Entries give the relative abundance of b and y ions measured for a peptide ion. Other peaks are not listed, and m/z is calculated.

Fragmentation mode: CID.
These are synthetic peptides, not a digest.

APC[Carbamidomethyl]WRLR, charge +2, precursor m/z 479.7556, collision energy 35
m/z 169.097 intensité 8 [b2]
m/z 175.119 intensité 32 [y1]
m/z 288.203 intensité 21 [y2]
m/z 315.695 intensité 7 [y4(2+)]
m/z 329.128 intensité 16 [b3]
m/z 336.158 intensité 1 [b5(2+)]
m/z 392.700 intensité 3 [b6(2+)]
m/z 395.711 intensité 55 [y5(2+)]
m/z 444.237 intensité 100 [y6(2+)]
m/z 444.304 intensité 100 [y3]
m/z 515.207 intensité 3 [b4]
m/z 630.383 intensité 23 [y4]
m/z 671.308 intensité 23 [b5]
m/z 784.392 intensité 39 [b6]
m/z 790.414 intensité 12 [y5]
m/z 887.467 intensité 1 [y6]

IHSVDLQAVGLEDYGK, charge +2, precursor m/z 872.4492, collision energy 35
m/z 251.150 intensité 12 [b2]
m/z 338.182 intensité 8 [b3]
m/z 367.198 intensité 15 [y3]
m/z 437.251 intensité 4 [b4]
m/z 476.243 intensité 1 [y9(2+)]
m/z 482.225 intensité 13 [y4]
m/z 482.267 intensité 13 [b9(2+)]
m/z 510.777 intensité 1 [b10(2+)]
m/z 552.278 intensité 15 [b5]
m/z 567.319 intensité 1 [b11(2+)]
m/z 611.267 intensité 17 [y5]
m/z 631.841 intensité 2 [b12(2+)]
m/z 654.328 intensité 2 [y12(2+)]
m/z 665.362 intensité 24 [b6]
m/z 689.354 intensité 1 [b13(2+)]
m/z 724.351 intensité 10 [y6]
m/z 747.378 intensité 2 [y14(2+)]
m/z 770.886 intensité 1 [b14(2+)]
m/z 781.373 intensité 100 [y7]
m/z 793.420 intensité 34 [b7]
m/z 799.396 intensité 2 [b15(2+)]
m/z 815.907 intensité 39 [y15(2+)]
m/z 864.457 intensité 37 [b8]
m/z 880.441 intensité 25 [y8]
m/z 951.478 intensité 48 [y9]
m/z 963.526 intensité 75 [b9]
m/z 1020.547 intensité 9 [b10]
m/z 1079.537 intensité 26 [y10]
m/z 1133.631 intensité 17 [b11]
m/z 1192.621 intensité 36 [y11]
m/z 1262.674 intensité 17 [b12]
m/z 1307.648 intensité 33 [y12]
m/z 1377.701 intensité 19 [b13]
m/z 1406.716 intensité 23 [y13]
m/z 1493.748 intensité 96 [y14]
m/z 1540.764 intensité 9 [b14]
m/z 1597.786 intensité 2 [b15]

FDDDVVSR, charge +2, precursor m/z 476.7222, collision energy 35
m/z 175.119 intensité 4 [y1]
m/z 230.648 intensité 1 [y4(2+)]
m/z 262.151 intensité 24 [y2]
m/z 263.103 intensité 41 [b2]
m/z 288.161 intensité 1 [y5(2+)]
m/z 345.674 intensité 1 [y6(2+)]
m/z 361.219 intensité 64 [y3]
m/z 378.130 intensité 15 [b3]
m/z 403.188 intensité 3 [y7(2+)]
m/z 460.288 intensité 23 [y4]
m/z 493.157 intensité 12 [b4]
m/z 575.315 intensité 22 [y5]
m/z 592.225 intensité 20 [b5]
m/z 690.342 intensité 100 [y6]
m/z 691.293 intensité 32 [b6]
m/z 778.325 intensité 1 [b7]
m/z 805.369 intensité 21 [y7]

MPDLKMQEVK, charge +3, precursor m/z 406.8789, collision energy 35
m/z 147.113 intensité 2 [y1]
m/z 188.116 intensité 1 [y3(2+)]
m/z 229.101 intensité 1 [b2]
m/z 246.181 intensité 4 [y2]
m/z 252.145 intensité 1 [y4(2+)]
m/z 293.157 intensité 1 [b5(2+)]
m/z 317.665 intensité 1 [y5(2+)]
m/z 344.127 intensité 2 [b3]
m/z 358.677 intensité 1 [b6(2+)]
m/z 375.224 intensité 1 [y3]
m/z 438.255 intensité 11 [y7(2+)]
m/z 457.212 intensité 1 [b4]
m/z 487.228 intensité 4 [b8(2+)]
m/z 495.768 intensité 5 [y8(2+)]
m/z 503.282 intensité 1 [y4]
m/z 536.762 intensité 1 [b9(2+)]
m/z 544.294 intensité 100 [y9(2+)]
m/z 585.307 intensité 1 [b5]
m/z 634.323 intensité 1 [y5]
m/z 716.347 intensité 1 [b6]
m/z 762.418 intensité 1 [y6]
m/z 844.406 intensité 1 [b7]
m/z 875.502 intensité 1 [y7]
m/z 973.448 intensité 1 [b8]
m/z 990.529 intensité 1 [y8]

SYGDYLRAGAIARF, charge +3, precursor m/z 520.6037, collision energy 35
m/z 166.086 intensité 1 [y1]
m/z 197.116 intensité 1 [y3(2+)]
m/z 251.103 intensité 9 [b2]
m/z 253.658 intensité 1 [y4(2+)]
m/z 289.176 intensité 1 [y5(2+)]
m/z 308.124 intensité 1 [b3]
m/z 317.687 intensité 1 [y6(2+)]
m/z 322.187 intensité 1 [y2]
m/z 353.206 intensité 1 [y7(2+)]
m/z 393.224 intensité 3 [y3]
m/z 423.151 intensité 2 [b4]
m/z 428.203 intensité 1 [b7(2+)]
m/z 431.256 intensité 4 [y8(2+)]
m/z 463.722 intensité 1 [b8(2+)]
m/z 487.798 intensité 7 [y9(2+)]
m/z 492.233 intensité 4 [b9(2+)]
m/z 506.309 intensité 3 [y4]
m/z 527.751 intensité 1 [b10(2+)]
m/z 569.330 intensité 12 [y10(2+)]
m/z 577.346 intensité 1 [y5]
m/z 584.293 intensité 3 [b11(2+)]
m/z 586.214 intensité 1 [b5]
m/z 619.812 intensité 1 [b12(2+)]
m/z 626.844 intensité 5 [y11(2+)]
m/z 634.367 intensité 1 [y6]
m/z 655.354 intensité 100 [y12(2+)]
m/z 697.862 intensité 3 [b13(2+)]
m/z 699.298 intensité 2 [b6]
m/z 705.404 intensité 1 [y7]
m/z 736.886 intensité 2 [y13(2+)]
m/z 855.400 intensité 1 [b7]
m/z 861.505 intensité 1 [y8]
m/z 926.437 intensité 1 [b8]
m/z 983.458 intensité 1 [b9]
m/z 1054.495 intensité 1 [b10]

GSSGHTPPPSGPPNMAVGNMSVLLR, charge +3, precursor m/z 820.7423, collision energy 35
m/z 264.114 intensité 1 [b6(2+)]
m/z 288.203 intensité 2 [y2]
m/z 289.114 intensité 1 [b4]
m/z 361.167 intensité 1 [b8(2+)]
m/z 401.287 intensité 11 [y3]
m/z 409.693 intensité 1 [b9(2+)]
m/z 416.739 intensité 1 [y7(2+)]
m/z 426.173 intensité 1 [b5]
m/z 445.250 intensité 1 [y8(2+)]
m/z 481.720 intensité 1 [b11(2+)]
m/z 494.784 intensité 2 [y9(2+)]
m/z 500.355 intensité 9 [y4]
m/z 527.221 intensité 14 [b6]
m/z 530.246 intensité 3 [b12(2+)]
m/z 530.303 intensité 3 [y10(2+)]
m/z 578.773 intensité 2 [b13(2+)]
m/z 587.388 intensité 21 [y5]
m/z 595.823 intensité 1 [y11(2+)]
m/z 624.274 intensité 1 [b7]
m/z 635.794 intensité 8 [b14(2+)]
m/z 701.314 intensité 33 [b15(2+)]
m/z 701.371 intensité 33 [y13(2+)]
m/z 718.428 intensité 13 [y6]
m/z 721.326 intensité 3 [b8]
m/z 736.833 intensité 45 [b16(2+)]
m/z 749.897 intensité 48 [y14(2+)]
m/z 778.408 intensité 38 [y15(2+)]
m/z 786.367 intensité 76 [b17(2+)]
m/z 832.471 intensité 19 [y7]
m/z 870.450 intensité 4 [y17(2+)]
m/z 871.899 intensité 5 [b19(2+)]
m/z 889.492 intensité 100 [y8]
m/z 905.411 intensité 10 [b10]
m/z 918.977 intensité 10 [y18(2+)]
m/z 937.420 intensité 19 [b20(2+)]
m/z 962.433 intensité 16 [b11]
m/z 967.503 intensité 41 [y19(2+)]
m/z 988.561 intensité 45 [y9]
m/z 1018.027 intensité 3 [y20(2+)]
m/z 1030.470 intensité 18 [b22(2+)]
m/z 1059.485 intensité 32 [b12]
m/z 1059.598 intensité 32 [y10]
m/z 1087.012 intensité 12 [b23(2+)]
m/z 1115.067 intensité 1 [y22(2+)]
m/z 1143.554 intensité 18 [b24(2+)]
m/z 1156.538 intensité 1 [b13]
m/z 1158.583 intensité 1 [y23(2+)]
m/z 1190.638 intensité 5 [y11]
m/z 1270.581 intensité 1 [b14]
m/z 1304.681 intensité 1 [y12]
m/z 1401.622 intensité 7 [b15]
m/z 1401.734 intensité 7 [y13]
m/z 1472.659 intensité 1 [b16]
m/z 1498.787 intensité 1 [y14]
m/z 1555.808 intensité 1 [y15]
m/z 1642.840 intensité 1 [y16]
m/z 1933.999 intensité 1 [y19]

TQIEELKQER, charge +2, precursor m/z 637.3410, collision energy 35
m/z 230.114 intensité 41 [b2]
m/z 304.162 intensité 12 [y2]
m/z 337.203 intensité 1 [y5(2+)]
m/z 343.198 intensité 13 [b3]
m/z 401.725 intensité 3 [y6(2+)]
m/z 432.220 intensité 47 [y3]
m/z 466.246 intensité 4 [y7(2+)]
m/z 472.240 intensité 7 [b4]
m/z 485.764 intensité 1 [b8(2+)]
m/z 522.788 intensité 97 [y8(2+)]
m/z 550.285 intensité 5 [b9(2+)]
m/z 560.315 intensité 52 [y4]
m/z 586.817 intensité 13 [y9(2+)]
m/z 601.283 intensité 14 [b5]
m/z 673.399 intensité 46 [y5]
m/z 714.367 intensité 11 [b6]
m/z 802.442 intensité 58 [y6]
m/z 842.462 intensité 3 [b7]
m/z 931.484 intensité 100 [y7]
m/z 970.520 intensité 7 [b8]
m/z 1044.568 intensité 97 [y8]
m/z 1099.563 intensité 13 [b9]
m/z 1172.627 intensité 1 [y9]

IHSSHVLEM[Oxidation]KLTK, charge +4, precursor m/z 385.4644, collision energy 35
m/z 124.584 intensité 1 [y2(2+)]
m/z 126.079 intensité 1 [b2(2+)]
m/z 147.113 intensité 5 [y1]
m/z 169.595 intensité 4 [b3(2+)]
m/z 181.126 intensité 3 [y3(2+)]
m/z 188.096 intensité 1 [b5(3+)]
m/z 213.111 intensité 3 [b4(2+)]
m/z 221.119 intensité 1 [b6(3+)]
m/z 245.173 intensité 2 [y4(2+)]
m/z 248.160 intensité 5 [y2]
m/z 251.150 intensité 30 [b2]
m/z 258.813 intensité 5 [b7(3+)]
m/z 281.640 intensité 18 [b5(2+)]
m/z 293.505 intensité 1 [y7(3+)]
m/z 318.691 intensité 47 [y5(2+)]
m/z 326.528 intensité 5 [y8(3+)]
m/z 331.174 intensité 16 [b6(2+)]
m/z 338.182 intensité 4 [b3]
m/z 361.245 intensité 16 [y3]
m/z 372.214 intensité 20 [y9(3+)]
m/z 387.716 intensité 1 [b7(2+)]
m/z 393.538 intensité 1 [b10(3+)]
m/z 401.225 intensité 3 [y10(3+)]
m/z 425.214 intensité 6 [b4]
m/z 430.236 intensité 86 [y11(3+)]
m/z 431.232 intensité 16 [b11(3+)]
m/z 439.754 intensité 45 [y7(2+)]
m/z 452.238 intensité 36 [b8(2+)]
m/z 464.915 intensité 10 [b12(3+)]
m/z 475.922 intensité 100 [y12(3+)]
m/z 489.289 intensité 37 [y8(2+)]
m/z 489.340 intensité 37 [y4]
m/z 525.755 intensité 7 [b9(2+)]
m/z 557.818 intensité 6 [y9(2+)]
m/z 562.273 intensité 13 [b5]
m/z 589.803 intensité 3 [b10(2+)]
m/z 601.334 intensité 1 [y10(2+)]
m/z 636.375 intensité 2 [y5]
m/z 644.850 intensité 1 [y11(2+)]
m/z 646.345 intensité 1 [b11(2+)]
m/z 661.342 intensité 2 [b6]
m/z 696.869 intensité 1 [b12(2+)]
m/z 713.380 intensité 1 [y12(2+)]
m/z 765.417 intensité 4 [y6]
m/z 774.426 intensité 1 [b7]
m/z 878.502 intensité 1 [y7]
m/z 903.468 intensité 1 [b8]
m/z 977.570 intensité 1 [y8]

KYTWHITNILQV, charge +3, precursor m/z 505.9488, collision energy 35
m/z 197.110 intensité 1 [b3(2+)]
m/z 246.145 intensité 6 [y2]
m/z 290.150 intensité 1 [b4(2+)]
m/z 292.166 intensité 1 [b2]
m/z 358.679 intensité 1 [b5(2+)]
m/z 359.229 intensité 2 [y3]
m/z 393.213 intensité 1 [b3]
m/z 415.221 intensité 1 [b6(2+)]
m/z 465.745 intensité 2 [b7(2+)]
m/z 469.277 intensité 1 [y8(2+)]
m/z 472.313 intensité 1 [y4]
m/z 522.767 intensité 1 [b8(2+)]
m/z 562.317 intensité 1 [y9(2+)]
m/z 579.293 intensité 25 [b4]
m/z 579.309 intensité 25 [b9(2+)]
m/z 586.356 intensité 1 [y5]
m/z 635.851 intensité 44 [b10(2+)]
m/z 687.404 intensité 1 [y6]
m/z 694.372 intensité 1 [y11(2+)]
m/z 699.880 intensité 100 [b11(2+)]
m/z 716.352 intensité 1 [b5]
m/z 800.488 intensité 1 [y7]
m/z 829.436 intensité 1 [b6]
m/z 930.483 intensité 1 [b7]
m/z 937.547 intensité 1 [y8]
m/z 1157.610 intensité 1 [b9]
m/z 1270.694 intensité 1 [b10]

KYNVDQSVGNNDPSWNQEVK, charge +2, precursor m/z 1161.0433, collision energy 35
m/z 375.224 intensité 1 [y3]
m/z 406.208 intensité 1 [b3]
m/z 503.282 intensité 1 [y4]
m/z 505.277 intensité 2 [b4]
m/z 553.267 intensité 1 [b10(2+)]
m/z 608.783 intensité 1 [y10(2+)]
m/z 610.289 intensité 1 [b11(2+)]
m/z 617.325 intensité 5 [y5]
m/z 620.304 intensité 13 [b5]
m/z 665.805 intensité 1 [y11(2+)]
m/z 694.315 intensité 1 [y12(2+)]
m/z 716.329 intensité 1 [b13(2+)]
m/z 748.362 intensité 3 [b6]
m/z 759.845 intensité 1 [b14(2+)]
m/z 787.366 intensité 1 [y14(2+)]
m/z 803.405 intensité 5 [y6]
m/z 835.394 intensité 2 [b7]
m/z 851.395 intensité 1 [y15(2+)]
m/z 890.437 intensité 3 [y7]
m/z 909.906 intensité 1 [b16(2+)]
m/z 934.463 intensité 10 [b8]
m/z 973.935 intensité 1 [b17(2+)]
m/z 987.489 intensité 100 [y8]
m/z 991.484 intensité 3 [b9]
m/z 1015.464 intensité 4 [y18(2+)]
m/z 1038.456 intensité 3 [b18(2+)]
m/z 1087.990 intensité 3 [b19(2+)]
m/z 1096.996 intensité 7 [y19(2+)]
m/z 1102.516 intensité 7 [y9]
m/z 1105.527 intensité 5 [b10]
m/z 1216.559 intensité 3 [y10]
m/z 1219.570 intensité 3 [b11]
m/z 1330.602 intensité 3 [y11]
m/z 1334.597 intensité 85 [b12]
m/z 1387.624 intensité 19 [y12]
m/z 1431.650 intensité 1 [b13]
m/z 1486.692 intensité 5 [y13]
m/z 1518.682 intensité 2 [b14]
m/z 1573.724 intensité 8 [y14]
m/z 1701.783 intensité 10 [y15]
m/z 1704.761 intensité 3 [b15]
m/z 1816.810 intensité 5 [y16]
m/z 1818.804 intensité 2 [b16]
m/z 1915.878 intensité 1 [y17]
m/z 1946.863 intensité 1 [b17]

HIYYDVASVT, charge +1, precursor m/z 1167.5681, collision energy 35
m/z 377.203 intensité 1 [y4]
m/z 414.214 intensité 1 [b3]
m/z 476.271 intensité 1 [y5]
m/z 577.277 intensité 2 [b4]
m/z 591.298 intensité 1 [y6]
m/z 692.304 intensité 8 [b5]
m/z 754.362 intensité 1 [y7]
m/z 791.372 intensité 18 [b6]
m/z 862.409 intensité 32 [b7]
m/z 917.425 intensité 2 [y8]
m/z 949.441 intensité 21 [b8]
m/z 1030.509 intensité 100 [y9]
m/z 1048.510 intensité 72 [b9]

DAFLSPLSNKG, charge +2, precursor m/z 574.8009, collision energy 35
m/z 187.071 intensité 3 [b2]
m/z 204.134 intensité 2 [y2]
m/z 308.177 intensité 1 [y6(2+)]
m/z 318.177 intensité 3 [y3]
m/z 334.140 intensité 49 [b3]
m/z 351.693 intensité 1 [y7(2+)]
m/z 405.209 intensité 16 [y4]
m/z 408.235 intensité 1 [y8(2+)]
m/z 447.224 intensité 40 [b4]
m/z 481.769 intensité 50 [y9(2+)]
m/z 517.287 intensité 6 [y10(2+)]
m/z 518.293 intensité 2 [y5]
m/z 534.256 intensité 37 [b5]
m/z 537.285 intensité 25 [b10(2+)]
m/z 615.346 intensité 54 [y6]
m/z 631.309 intensité 1 [b6]
m/z 702.378 intensité 100 [y7]
m/z 744.393 intensité 13 [b7]
m/z 815.462 intensité 40 [y8]
m/z 831.425 intensité 4 [b8]
m/z 945.468 intensité 5 [b9]
m/z 962.531 intensité 8 [y9]
m/z 1033.568 intensité 1 [y10]
m/z 1073.563 intensité 1 [b10]

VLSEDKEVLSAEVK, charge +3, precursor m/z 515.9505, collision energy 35
m/z 147.113 intensité 1 [y1]
m/z 213.160 intensité 7 [b2]
m/z 246.181 intensité 3 [y2]
m/z 267.150 intensité 1 [y5(2+)]
m/z 300.192 intensité 1 [b3]
m/z 323.692 intensité 4 [y6(2+)]
m/z 373.226 intensité 1 [y7(2+)]
m/z 375.224 intensité 1 [y3]
m/z 401.203 intensité 1 [b7(2+)]
m/z 429.234 intensité 1 [b4]
m/z 437.748 intensité 1 [y8(2+)]
m/z 446.261 intensité 3 [y4]
m/z 450.737 intensité 5 [b8(2+)]
m/z 501.795 intensité 2 [y9(2+)]
m/z 507.279 intensité 8 [b9(2+)]
m/z 533.293 intensité 15 [y5]
m/z 544.261 intensité 1 [b5]
m/z 550.795 intensité 2 [b10(2+)]
m/z 559.309 intensité 2 [y10(2+)]
m/z 586.314 intensité 1 [b11(2+)]
m/z 623.830 intensité 2 [y11(2+)]
m/z 646.377 intensité 9 [y6]
m/z 650.835 intensité 2 [b12(2+)]
m/z 667.346 intensité 100 [y12(2+)]
m/z 672.356 intensité 1 [b6]
m/z 700.369 intensité 1 [b13(2+)]
m/z 723.888 intensité 8 [y13(2+)]
m/z 745.445 intensité 1 [y7]
m/z 801.399 intensité 4 [b7]
m/z 874.488 intensité 1 [y8]
m/z 900.467 intensité 4 [b8]
m/z 1002.583 intensité 1 [y9]
m/z 1013.551 intensité 1 [b9]
m/z 1100.583 intensité 1 [b10]